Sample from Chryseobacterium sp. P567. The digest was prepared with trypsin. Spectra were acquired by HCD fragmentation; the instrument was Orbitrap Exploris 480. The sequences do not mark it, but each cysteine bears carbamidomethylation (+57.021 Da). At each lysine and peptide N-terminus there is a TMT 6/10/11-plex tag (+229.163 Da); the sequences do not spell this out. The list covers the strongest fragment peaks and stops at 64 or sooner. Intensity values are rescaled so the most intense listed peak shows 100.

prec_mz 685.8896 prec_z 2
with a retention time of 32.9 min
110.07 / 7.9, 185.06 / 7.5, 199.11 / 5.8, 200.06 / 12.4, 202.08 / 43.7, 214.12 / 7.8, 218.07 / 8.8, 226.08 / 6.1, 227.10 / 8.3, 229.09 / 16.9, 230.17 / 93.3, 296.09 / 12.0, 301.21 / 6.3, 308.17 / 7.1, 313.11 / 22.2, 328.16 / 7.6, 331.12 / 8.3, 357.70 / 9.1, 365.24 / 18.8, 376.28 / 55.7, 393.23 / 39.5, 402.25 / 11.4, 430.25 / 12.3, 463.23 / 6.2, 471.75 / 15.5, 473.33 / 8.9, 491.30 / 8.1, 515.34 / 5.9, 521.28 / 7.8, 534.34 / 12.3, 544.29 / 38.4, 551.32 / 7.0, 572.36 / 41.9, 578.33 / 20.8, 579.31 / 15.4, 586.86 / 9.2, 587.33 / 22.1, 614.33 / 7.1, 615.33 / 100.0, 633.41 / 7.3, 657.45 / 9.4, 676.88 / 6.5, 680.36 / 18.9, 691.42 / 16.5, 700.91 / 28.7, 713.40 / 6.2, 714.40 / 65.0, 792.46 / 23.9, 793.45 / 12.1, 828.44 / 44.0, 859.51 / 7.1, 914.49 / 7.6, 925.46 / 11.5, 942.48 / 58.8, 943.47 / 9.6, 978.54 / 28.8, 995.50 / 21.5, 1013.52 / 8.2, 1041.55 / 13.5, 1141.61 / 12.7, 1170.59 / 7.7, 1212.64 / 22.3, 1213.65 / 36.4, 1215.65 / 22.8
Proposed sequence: YWTLSDK 99%
Modifications: only the fixed ones; Intensity explained: 31%; Backbone bonds with an ion: 6 of 6; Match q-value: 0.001; Measured neutral mass: 1369.765 Da
Fragment assignments:
mz,ion
230.17,intact tag
365.24,a1
376.28,y1
393.23,b1
491.30,y2
551.32,a2
578.33,y3
579.31,b2
676.88,precursor-H2O 2+
680.36,b3
691.42,y4
792.46,y5
793.45,b4
978.54,y6
995.50,b6